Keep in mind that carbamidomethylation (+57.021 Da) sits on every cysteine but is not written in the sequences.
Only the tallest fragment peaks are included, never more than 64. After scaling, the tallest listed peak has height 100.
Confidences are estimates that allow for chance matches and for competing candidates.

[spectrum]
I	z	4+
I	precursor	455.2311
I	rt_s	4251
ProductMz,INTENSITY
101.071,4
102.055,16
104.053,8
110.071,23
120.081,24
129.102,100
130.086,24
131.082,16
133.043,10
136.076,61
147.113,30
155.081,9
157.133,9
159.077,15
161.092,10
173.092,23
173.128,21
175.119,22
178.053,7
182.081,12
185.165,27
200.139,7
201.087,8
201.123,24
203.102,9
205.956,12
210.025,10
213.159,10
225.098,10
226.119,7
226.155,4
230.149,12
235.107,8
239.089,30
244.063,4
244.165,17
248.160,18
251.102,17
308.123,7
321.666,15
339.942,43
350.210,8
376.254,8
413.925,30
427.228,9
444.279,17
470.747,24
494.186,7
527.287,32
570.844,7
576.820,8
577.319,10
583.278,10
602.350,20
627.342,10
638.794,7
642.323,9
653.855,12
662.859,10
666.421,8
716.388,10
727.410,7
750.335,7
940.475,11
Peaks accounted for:
* 147.113 = y1
* 376.254 = y3
* 602.350 = y5
* 716.388 = y6
* 427.228 = y7++
* 940.475 = y8
* 470.747 = y8++
* 527.287 = y9++
* 576.820 = y10++
* 627.342 = y11++
* 662.859 = y12++
* 159.077 = b2
* 494.186 = b5
* 129.102 = y1-H2O
* 130.086 = y1-NH3
* 653.855 = y12-H2O++
* 131.082 = a2
* 102.055 = immonium E
* 110.071 = immonium H
* 136.076 = immonium Y
* 577.319 = y10++ 13C
Top hit: ASGN[Deamidated]YATVISHNPETKK
Conf.: firm
Mods: deamidation on N4; Precursor mass error: -0.1 ppm; Backbone bonds with an ion: 11 of 16; Protein: Large ribosomal subunit protein uL2 (RPL8, P62917); Taxon: Homo sapiens; Neutral mass: 1816.895 Da; Order not shown by the fragments: A1-S2, G3-Y5, P13-E14, T15-K16

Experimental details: Source organism: Homo sapiens. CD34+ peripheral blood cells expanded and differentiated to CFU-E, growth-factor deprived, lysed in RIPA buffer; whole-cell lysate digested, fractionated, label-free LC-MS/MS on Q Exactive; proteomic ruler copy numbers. Conditions of this sample: strain: primary erythroid progenitor (CFU-E) cells; material: whole cell lysate; clinical group: healthy donor; treatment: unstimulated, growth factor deprived; method: label-free LC-MS/MS, Q Exactive. The peptides result from digestion with trypsin. Peptide fragmentation: HCD.